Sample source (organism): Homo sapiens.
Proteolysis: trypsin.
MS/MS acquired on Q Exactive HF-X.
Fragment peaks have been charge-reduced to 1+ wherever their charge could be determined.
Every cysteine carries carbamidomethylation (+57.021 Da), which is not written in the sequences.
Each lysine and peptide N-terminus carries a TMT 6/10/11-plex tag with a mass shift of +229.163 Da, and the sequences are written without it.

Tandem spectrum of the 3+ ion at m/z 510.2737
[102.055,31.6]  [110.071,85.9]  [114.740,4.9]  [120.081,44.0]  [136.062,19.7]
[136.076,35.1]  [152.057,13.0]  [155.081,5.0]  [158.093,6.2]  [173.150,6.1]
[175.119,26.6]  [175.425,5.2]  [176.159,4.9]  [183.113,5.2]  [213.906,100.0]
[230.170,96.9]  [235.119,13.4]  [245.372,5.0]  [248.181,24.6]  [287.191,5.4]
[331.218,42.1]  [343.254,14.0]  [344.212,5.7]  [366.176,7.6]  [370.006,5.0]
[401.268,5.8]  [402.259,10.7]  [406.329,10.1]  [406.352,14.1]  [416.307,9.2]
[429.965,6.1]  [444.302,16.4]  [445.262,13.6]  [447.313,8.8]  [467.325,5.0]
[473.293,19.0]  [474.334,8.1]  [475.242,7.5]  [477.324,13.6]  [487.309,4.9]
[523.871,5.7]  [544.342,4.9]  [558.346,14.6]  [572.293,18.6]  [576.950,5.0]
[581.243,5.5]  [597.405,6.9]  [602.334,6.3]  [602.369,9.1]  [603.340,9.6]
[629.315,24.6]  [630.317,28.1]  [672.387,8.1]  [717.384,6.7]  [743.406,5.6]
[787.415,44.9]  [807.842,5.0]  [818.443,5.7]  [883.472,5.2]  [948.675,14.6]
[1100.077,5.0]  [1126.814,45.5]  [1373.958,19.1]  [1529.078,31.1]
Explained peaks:
  158.093 y1-NH3+
  175.119 y1+
  230.170 whole tag
  331.218 b1+
  416.307 a2+
  444.302 b2+
  475.242 y3+
  558.346 b3+
  572.293 y4+
  629.315 y5+
  672.387 b4+
  787.415 b5+
  883.472 b6-NH3+
Top candidate: TLNNDLGPNWR
Estimated confidence: 99%
Chemical formula: C64[13C]4H106N19[15N]O20
Calculated mass: 1527.7997 Da
Precursor mass error: -0.3 ppm
Explained intensity: 29%
Backbone bonds with an ion: 9 of 10
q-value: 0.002
From protein: Atypical kinase COQ8A, mitochondrial (COQ8A, Q8NI60)
Protein positions: 315-325
Residues whose order the peaks leave open: N9-W10